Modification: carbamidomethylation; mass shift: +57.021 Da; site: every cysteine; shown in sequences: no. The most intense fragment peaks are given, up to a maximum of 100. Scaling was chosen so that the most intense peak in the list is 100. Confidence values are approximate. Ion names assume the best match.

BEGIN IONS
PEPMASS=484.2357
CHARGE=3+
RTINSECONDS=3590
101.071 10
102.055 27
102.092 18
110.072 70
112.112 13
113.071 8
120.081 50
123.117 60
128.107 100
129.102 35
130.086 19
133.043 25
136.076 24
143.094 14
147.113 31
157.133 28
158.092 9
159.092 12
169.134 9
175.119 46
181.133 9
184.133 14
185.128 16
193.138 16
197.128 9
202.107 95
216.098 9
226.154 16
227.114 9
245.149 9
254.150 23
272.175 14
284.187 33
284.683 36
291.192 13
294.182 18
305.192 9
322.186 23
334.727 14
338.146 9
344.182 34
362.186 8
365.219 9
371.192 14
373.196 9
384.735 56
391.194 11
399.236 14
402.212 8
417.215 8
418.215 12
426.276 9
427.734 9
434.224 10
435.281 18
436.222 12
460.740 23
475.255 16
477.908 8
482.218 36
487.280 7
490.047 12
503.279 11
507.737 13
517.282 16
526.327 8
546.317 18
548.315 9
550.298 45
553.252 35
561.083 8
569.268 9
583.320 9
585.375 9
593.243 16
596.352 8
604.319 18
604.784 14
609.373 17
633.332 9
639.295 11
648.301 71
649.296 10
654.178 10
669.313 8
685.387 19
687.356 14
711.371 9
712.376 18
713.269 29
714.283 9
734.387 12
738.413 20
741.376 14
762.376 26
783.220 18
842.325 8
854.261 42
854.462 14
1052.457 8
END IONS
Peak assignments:
  128.107 a1
  648.301 y10^2
  120.081 imm(F)
  175.119 y1
  482.218 y3
  553.252 y4
  102.055 imm(E)
  133.043 imm(C(cam))
  322.186 y2
  738.413 b6
  609.373 b5
  399.236 b3
  604.784 y9^2
  639.295 y10-H2O^2
  158.092 y1-NH3
  305.192 b5^2
  842.325 y6
  1052.457 y8
Best candidate: (ac)-LSRPLECACFR
Confidence in the match: high
Molecular formula: C61H99N19O18S2
Monoisotopic mass: 1449.6857 Da
Explained intensity: 26%
From protein: Ras-related GTP-binding protein A (Rraga, Q80X95)
Protein positions: 151-161
Taxon: Mus musculus
Residues whose order the peaks leave open: P4-L5

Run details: Taxon: Mus musculus. Recorded for this sample: strain: C57BL/6; material: jejunum enterocytes. The peptides come from proteins digested with trypsin. Frag. method: HCD.